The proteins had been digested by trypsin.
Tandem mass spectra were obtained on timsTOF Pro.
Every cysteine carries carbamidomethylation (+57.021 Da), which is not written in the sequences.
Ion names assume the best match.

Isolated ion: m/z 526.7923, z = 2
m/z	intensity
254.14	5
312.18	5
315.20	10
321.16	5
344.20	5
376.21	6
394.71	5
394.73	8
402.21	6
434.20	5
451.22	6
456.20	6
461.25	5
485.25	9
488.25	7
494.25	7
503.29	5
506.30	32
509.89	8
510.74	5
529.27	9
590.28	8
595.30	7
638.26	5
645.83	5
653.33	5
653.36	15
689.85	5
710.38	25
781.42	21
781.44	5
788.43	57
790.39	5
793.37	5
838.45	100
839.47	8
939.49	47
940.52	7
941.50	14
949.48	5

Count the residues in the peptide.
Residues: 10.

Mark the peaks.
y9-18^2+ = 461.25 | y4 = 506.30 | b6-18 = 529.27 | y5 = 653.36 | y6 = 710.38 | y7 = 781.42 | y8 = 838.45 | y9 = 939.49

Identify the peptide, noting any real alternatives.
ITGAGFPVYK, probability 99%